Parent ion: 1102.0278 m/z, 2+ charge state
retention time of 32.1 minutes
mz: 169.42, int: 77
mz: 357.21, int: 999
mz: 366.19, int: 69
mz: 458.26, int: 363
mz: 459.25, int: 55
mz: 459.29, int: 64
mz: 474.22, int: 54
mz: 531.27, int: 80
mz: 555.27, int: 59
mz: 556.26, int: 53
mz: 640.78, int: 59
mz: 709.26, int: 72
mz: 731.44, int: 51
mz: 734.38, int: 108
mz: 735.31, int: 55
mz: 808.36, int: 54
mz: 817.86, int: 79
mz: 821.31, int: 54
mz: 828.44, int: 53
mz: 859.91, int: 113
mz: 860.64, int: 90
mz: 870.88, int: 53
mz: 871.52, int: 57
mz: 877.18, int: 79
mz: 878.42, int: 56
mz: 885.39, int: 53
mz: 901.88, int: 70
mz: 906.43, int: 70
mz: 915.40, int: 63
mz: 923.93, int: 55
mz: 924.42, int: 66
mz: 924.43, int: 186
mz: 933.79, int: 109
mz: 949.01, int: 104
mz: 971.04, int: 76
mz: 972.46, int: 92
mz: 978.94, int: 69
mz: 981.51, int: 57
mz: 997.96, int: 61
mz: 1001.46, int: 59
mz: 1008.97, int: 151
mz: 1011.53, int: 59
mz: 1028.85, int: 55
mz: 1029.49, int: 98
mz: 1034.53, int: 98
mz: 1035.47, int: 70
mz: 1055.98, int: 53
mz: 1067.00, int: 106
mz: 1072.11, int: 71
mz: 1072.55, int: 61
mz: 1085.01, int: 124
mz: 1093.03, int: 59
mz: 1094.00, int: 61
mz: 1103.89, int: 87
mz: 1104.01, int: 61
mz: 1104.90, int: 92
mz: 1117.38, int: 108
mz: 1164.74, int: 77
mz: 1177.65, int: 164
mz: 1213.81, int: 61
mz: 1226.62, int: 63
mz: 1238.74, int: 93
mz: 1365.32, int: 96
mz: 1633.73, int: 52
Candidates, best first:
1) RESTFLDEGPNEQEITPLQ (confidence 0.90)
Formula: C94H147N25O36; Calculated monoisotopic mass: 2202.0441 Da; Mass error: -1.4 ppm; Intensity explained: 31%; Cleavages seen: 6 of 18; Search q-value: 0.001; Source protein: Microtubule-associated protein 1A (Map1a, Q9QYR6); Position in protein: 1697-1715
Marked peaks: 357.21 [y3], 458.26 [y4], 734.38 [b6], 972.46 [b17^2+], 1035.47 [b9], 915.40 [b16-17^2+], 1093.03 [prec-18^2+], 923.93 [b16^2+], 808.36 [b14-17^2+], 828.44 [y7]

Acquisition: Sample organism: Mus musculus. Sample details: material: cerebellum; extract: endogenous peptide extract. Digestion enzyme: none used. Acquisition instrument: timsTOF HT.